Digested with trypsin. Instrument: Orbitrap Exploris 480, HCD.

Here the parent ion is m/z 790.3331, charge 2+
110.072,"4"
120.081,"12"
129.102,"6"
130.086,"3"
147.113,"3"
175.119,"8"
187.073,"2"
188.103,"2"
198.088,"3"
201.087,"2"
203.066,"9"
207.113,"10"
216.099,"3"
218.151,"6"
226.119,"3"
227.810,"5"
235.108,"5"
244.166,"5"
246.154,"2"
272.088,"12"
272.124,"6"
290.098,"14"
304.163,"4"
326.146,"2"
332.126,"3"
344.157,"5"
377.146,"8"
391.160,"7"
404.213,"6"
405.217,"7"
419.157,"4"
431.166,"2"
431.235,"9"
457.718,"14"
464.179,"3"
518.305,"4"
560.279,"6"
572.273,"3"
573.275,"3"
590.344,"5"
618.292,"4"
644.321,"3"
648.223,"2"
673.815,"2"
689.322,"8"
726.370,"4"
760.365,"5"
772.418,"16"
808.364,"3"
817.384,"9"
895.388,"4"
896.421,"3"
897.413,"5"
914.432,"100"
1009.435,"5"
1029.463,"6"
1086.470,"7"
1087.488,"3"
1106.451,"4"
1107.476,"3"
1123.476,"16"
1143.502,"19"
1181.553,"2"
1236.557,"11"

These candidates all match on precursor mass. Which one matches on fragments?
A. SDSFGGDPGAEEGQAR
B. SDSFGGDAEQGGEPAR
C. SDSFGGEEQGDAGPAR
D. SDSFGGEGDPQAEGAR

Answer: A (SDSFGGDPGAEEGQAR). Match counts for b and y ions: 14 for A, 9 for B, 7 for C and 7 for D.

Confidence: 0.99
Peak annotations:
ion	m/z
imm F	120.081
y1	175.119
EG internal	187.073
AE internal	201.087
b2	203.066
SF-CO internal	207.113
PGA internal	226.119
SF internal	235.108
y2	246.154
b3-H2O	272.088
b3	290.098
FGGD internal	377.146
b4-H2O	419.157
y4	431.235
y9²⁺	457.718
y5	560.279
b7-H2O	648.223
y6	689.322
y7	760.365
y8	817.384
y9-H2O	896.421
y9-NH3	897.413
y9	914.432
y10	1029.463
y11	1086.470
y12	1143.502